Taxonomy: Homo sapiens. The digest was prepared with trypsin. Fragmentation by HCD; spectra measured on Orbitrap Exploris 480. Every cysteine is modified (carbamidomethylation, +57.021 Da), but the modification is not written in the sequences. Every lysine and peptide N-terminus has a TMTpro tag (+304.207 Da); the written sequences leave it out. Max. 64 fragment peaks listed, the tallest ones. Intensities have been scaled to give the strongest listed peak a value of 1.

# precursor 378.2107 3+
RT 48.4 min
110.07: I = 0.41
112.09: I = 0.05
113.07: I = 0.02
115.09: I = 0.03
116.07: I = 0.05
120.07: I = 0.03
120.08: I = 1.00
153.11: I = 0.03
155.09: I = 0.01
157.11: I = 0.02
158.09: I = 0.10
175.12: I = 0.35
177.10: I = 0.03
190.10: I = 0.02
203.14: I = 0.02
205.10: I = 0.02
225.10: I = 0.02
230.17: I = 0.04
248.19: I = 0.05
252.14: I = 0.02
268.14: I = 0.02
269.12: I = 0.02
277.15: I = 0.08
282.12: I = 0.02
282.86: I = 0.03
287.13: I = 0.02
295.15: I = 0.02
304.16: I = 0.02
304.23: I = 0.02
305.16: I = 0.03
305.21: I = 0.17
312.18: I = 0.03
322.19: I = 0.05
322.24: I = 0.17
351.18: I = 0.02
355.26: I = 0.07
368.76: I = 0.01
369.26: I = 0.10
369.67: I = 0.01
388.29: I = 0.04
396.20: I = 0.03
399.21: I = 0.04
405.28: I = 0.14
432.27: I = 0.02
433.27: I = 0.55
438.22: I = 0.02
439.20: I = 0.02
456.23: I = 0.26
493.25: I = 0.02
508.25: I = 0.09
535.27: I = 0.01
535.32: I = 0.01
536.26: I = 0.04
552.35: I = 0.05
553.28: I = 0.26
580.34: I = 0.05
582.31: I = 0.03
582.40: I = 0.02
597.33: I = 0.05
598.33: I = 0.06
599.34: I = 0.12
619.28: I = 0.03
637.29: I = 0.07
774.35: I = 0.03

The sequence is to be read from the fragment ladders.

The 3+ precursor at m/z 378.2107 corresponds to a neutral mass of 1131.610 Da.

Starting from water plus a proton (19.018), the y series reads from the C-terminus:
y1 175.12: +156.10 = R
y2 312.18: +137.06 = H
y3 399.21: +87.03 = S
y4 456.23: +57.02 = G
y5 553.28: +97.05 = P
End of the y ladder to MH+: 579.34 = possibly F + Q, after taking off the terminal +304.21 (order not shown)

b series, read from the N-terminus, beginning at a proton (1.007):
b1 433.27: +432.26 = Q with the terminal +304.21
b2 580.34: +147.07 = F

We match the spectrum to QFPGSHR, calculated mass 1131.611 Da.

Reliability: near certain, 99%
Explained peaks:
ion	m/z
H immonium	110.07
R-NH3 immonium	112.09
F immonium	120.08
y1-H2O	157.11
y1-NH3	158.09
y1	175.12
internal SH	225.10
y5-H2O(2+)	268.14
y5(2+)	277.15
internal GSH	282.12
y2-NH3	295.15
cleaved tag	305.21
y2	312.18
y3	399.21
a1	405.28
b1	433.27
y4-H2O	438.22
y4-NH3	439.20
y4	456.23
y5-H2O	535.27
y5-NH3	536.26
a2	552.35
y5	553.28
b2	580.34